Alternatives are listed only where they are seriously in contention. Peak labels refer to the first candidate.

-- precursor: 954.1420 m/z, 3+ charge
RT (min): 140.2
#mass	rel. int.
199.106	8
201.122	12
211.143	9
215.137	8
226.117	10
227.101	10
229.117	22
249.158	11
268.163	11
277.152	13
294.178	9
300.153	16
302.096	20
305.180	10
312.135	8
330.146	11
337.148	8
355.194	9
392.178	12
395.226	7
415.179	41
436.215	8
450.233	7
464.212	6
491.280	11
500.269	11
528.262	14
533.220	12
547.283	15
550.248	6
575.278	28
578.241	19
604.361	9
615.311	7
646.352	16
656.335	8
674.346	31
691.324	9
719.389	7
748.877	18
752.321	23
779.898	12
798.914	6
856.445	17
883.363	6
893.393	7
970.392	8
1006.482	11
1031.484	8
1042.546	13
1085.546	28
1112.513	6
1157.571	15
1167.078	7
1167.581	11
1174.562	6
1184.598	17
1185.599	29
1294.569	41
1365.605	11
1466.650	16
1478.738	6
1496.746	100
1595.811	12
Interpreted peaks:
305.18,y3
491.28,y5
604.36,y6
719.39,y7
856.45,y8
1042.55,y10
1157.57,y11
1496.75,y14
748.88,y14²⁺
1595.81,y15
1085.55,y21²⁺
1167.08,y22²⁺
229.12,b2
300.15,b3
415.18,b4
528.26,b5
691.32,b6
1478.74,y14-H2O
201.12,a2
500.27,a5
199.11,internal PE-CO
211.14,internal PL
227.10,internal PE
249.16,internal LY-CO
268.16,internal PLG
277.15,internal LY
302.10,internal DAD
355.19,internal PLGS
392.18,internal DLY
575.28,internal PLGSGY
1167.58,y22²⁺ isotope
First choice: LDADLYPLGSGYVPEIDSVHDISVGTK
Match confidence: confident, 99%
PTMs: none
Monoisotopic mass: 2859.4178 Da
Explained intensity: 56%
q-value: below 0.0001
Source protein: Polypyrimidine tract-binding protein 1 (PTBP1, A0A671YY51)
Observed mass: 2859.404 Da
Looks chimeric with: MPTITAPNISMPDMDFK/2 at m/z 954.94, with y2 294.18, b3 330.15, b6 615.31, y6 752.32, y7 883.36, y8 970.39, y11 1294.57, y12 1365.61, y13 1466.65

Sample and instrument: Source species: Sparus aurata. Sample details: material: skin mucus; treatment: repeated net-handling. Enzyme used for proteolysis: trypsin. Acquired on Q Exactive.